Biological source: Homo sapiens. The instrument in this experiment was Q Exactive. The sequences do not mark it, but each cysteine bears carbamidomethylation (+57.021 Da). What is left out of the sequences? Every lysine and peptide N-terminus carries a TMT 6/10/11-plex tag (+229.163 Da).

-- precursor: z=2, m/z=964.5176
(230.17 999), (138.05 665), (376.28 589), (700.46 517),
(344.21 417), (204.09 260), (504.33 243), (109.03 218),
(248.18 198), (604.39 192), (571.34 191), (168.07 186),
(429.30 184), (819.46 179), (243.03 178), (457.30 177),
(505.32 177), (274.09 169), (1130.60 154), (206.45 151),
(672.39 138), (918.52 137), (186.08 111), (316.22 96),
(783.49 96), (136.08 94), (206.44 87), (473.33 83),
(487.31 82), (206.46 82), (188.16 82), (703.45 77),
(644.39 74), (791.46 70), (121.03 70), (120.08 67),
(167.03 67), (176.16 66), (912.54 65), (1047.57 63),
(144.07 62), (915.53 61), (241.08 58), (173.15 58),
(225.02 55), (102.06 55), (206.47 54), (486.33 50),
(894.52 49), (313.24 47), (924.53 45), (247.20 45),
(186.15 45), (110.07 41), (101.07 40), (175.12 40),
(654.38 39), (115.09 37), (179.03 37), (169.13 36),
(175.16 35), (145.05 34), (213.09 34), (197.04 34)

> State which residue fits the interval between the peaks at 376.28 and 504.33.
Between the peaks lies a gap of 128.05, matching glutamine (Q), for which the residue mass is 128.06.

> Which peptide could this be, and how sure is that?
NINTFVET[Phospho]PVQK
Conf.: secure, 99%

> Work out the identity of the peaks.
376.28: y1
504.33: y2
700.46: y4
344.21: b1
457.30: b2
571.34: b3
672.39: b4
819.46: b5
918.52: b6
1047.57: b7
486.33: y2-18
487.31: y2-17
783.49: y5-98
912.54: y6-98
654.38: b4-18
1130.60: b8-98
316.22: a1
429.30: a2
644.39: a4
791.46: a5
915.53: parent-98^2
101.07: immonium Q
102.06: immonium E
120.08: immonium F
230.17: cleaved tag

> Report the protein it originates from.
Proliferation marker protein Ki-67 (MKI67, P46013), residues 2399 to 2410.

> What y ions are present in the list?
y1, y2 and y4.

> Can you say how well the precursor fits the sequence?
The deviation from the calculated m/z of 964.5184 is -0.8 ppm.